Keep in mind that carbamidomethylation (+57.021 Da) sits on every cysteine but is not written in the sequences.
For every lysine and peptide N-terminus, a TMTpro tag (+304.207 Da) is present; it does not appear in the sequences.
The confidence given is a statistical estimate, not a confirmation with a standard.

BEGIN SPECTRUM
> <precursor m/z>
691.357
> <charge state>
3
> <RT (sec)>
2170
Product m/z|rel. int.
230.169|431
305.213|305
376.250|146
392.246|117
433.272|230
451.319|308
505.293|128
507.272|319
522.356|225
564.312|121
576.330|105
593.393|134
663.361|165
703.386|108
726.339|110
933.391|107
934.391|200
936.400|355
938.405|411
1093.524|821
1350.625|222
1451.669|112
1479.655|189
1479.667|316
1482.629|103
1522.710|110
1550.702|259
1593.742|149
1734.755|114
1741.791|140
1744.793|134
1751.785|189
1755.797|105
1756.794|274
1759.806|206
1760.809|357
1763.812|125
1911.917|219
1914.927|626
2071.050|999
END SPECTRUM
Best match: QMREEDQEEAAK [very high, 99%]
Chemical formula: C73[13C]14H144N20[15N]4O31S
Calculated mass: 2071.0501 Da
Bond coverage: 7 of 11
From protein: Ribosome biogenesis regulatory protein homolog (Rrs1, Q9CYH6)
Order not fixed by the main ion series: R3-D6, Q7-E8
Peak assignments: 451.319 = y1 | 522.356 = y2 | 593.393 = y3 | 433.272 = b1 | 564.312 = b2 | 1093.524 = b6 | 1350.625 = b8 | 1479.667 = b9 | 1550.702 = b10 | 703.386 = b3-NH3 | 1451.669 = a9 | 1522.710 = a10 | 305.213 = intact tag

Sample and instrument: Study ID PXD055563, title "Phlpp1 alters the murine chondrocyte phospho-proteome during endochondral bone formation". The analysed material came from Mus musculus. The study asks whether the phosphatases Phlpp1 and Phlpp2 regulate endochondral ossification and how their loss changes chondrocyte signaling. Chondrocytes from wild type, Phlpp1-/-, Phlpp2-/- and Phlpp1/2 double knockout mice were profiled by TMTpro-multiplexed total and phospho-proteomics, alongside transcriptomics. The sample: material: chondrocytes; extract: total protein (unenriched); fraction: 01. The sample was digested using trypsin. The instrument in this experiment was Orbitrap Fusion Lumos.